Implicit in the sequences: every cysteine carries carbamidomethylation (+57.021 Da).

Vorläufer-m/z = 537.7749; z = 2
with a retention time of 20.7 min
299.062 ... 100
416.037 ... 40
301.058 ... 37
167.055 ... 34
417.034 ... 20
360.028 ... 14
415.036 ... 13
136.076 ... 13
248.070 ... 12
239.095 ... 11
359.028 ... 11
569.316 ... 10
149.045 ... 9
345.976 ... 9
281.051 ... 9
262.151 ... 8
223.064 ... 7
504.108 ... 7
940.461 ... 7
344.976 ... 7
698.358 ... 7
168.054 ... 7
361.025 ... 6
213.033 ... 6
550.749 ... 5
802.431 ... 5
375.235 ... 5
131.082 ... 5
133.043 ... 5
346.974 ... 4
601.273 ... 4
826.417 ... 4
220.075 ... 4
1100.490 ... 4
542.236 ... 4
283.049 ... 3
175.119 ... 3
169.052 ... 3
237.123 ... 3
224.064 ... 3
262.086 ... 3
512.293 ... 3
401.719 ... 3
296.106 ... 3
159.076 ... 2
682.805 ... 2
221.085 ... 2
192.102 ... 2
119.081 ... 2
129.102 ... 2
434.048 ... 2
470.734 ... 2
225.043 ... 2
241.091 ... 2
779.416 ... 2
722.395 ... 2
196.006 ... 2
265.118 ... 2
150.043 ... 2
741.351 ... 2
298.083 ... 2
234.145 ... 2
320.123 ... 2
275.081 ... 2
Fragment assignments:
| m/z | ion |
|---|---|
| 234.15 | y2 |
| 802.43 | y7 |
| 401.72 | y7^2+ |
| 159.08 | b2 |
| 129.10 | y1-H2O |
| 131.08 | a2 |
Match: SANPTQLESK
Est. probability: 0.90
Mods: none
Monoisotopic mass: 1073.5353 Da
Precursor error: -0.1 ppm
Bond coverage: 3 of 9
Source protein: Splicing factor 3a, subunit 1 (A0A0F7SI04)
Residues: 64-73
Precursor neutral mass: 1073.535 Da
Residues the ladder does not order: S1-A2, P4-E8, S9-K10
Looks chimeric with: SCYTCNQEGHISR (3+, m/z 537.89): y1 175.12, b2 248.07, y2 262.15, y3 375.24, y4 512.29, y5 569.32, y6 698.36, y7 826.42, y8 940.46, y9 1100.49

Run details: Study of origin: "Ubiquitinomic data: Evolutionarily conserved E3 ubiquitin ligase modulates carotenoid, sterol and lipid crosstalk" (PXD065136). In terms of species, the sample is from Phaffia rhodozyma. Sample details: strain: CBS 6938; genotype: wild type; material: cells; time: 12 h culture; extract: K-ε-GG ubiquitin remnant peptide enrichment. The digestion used trypsin. Mass spectrometer: Q Exactive HF-X. Fragmentation method: HCD.